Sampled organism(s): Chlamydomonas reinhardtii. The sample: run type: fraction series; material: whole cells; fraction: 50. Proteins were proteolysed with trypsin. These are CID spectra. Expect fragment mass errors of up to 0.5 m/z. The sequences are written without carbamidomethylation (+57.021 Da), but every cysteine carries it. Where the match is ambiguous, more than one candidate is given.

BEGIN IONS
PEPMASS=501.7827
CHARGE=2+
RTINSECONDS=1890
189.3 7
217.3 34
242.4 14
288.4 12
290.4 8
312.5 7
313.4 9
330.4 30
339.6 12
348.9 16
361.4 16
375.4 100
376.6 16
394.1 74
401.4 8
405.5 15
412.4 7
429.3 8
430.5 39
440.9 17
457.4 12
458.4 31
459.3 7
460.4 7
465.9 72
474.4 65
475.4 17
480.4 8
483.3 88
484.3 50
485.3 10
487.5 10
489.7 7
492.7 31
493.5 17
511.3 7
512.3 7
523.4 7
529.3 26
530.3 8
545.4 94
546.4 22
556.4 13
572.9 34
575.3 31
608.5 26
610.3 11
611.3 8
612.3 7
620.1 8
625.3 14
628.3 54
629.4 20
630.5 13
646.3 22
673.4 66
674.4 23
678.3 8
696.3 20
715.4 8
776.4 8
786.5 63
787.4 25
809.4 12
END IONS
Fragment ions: y2 +LR (288.4); y3 +S (375.4); y4 +V (474.4); y5 +A (545.4); y6 +Q (673.4); y7 +L (786.5); y7++ (394.1); b2 +SE (217.3); b3 +L (330.4); b4 +Q (458.4); b5 +A (529.3); b6 +V (628.3); b7 +S (715.4); y4-NH3 (457.4); b5-H2O (511.3); b5-NH3 (512.3); b6-H2O (610.3); a2 (189.3); parent-H2O++ (492.7); y3 iso1 (376.6); b4 iso1 (459.3); y4 iso1 (475.4); b5 iso1 (530.3); y5 iso1 (546.4); b6 iso1 (629.4); y6 iso1 (674.4); y7 iso1 (787.4)
ID: SELQAVSLR [almost certain]
Formula: C42H75N13O15 | Intensity explained: 56% | Bond coverage: 6 of 8 | Organism: Chlamydomonas reinhardtii | Order not fixed by the main ion series: S1-E2, L8-R9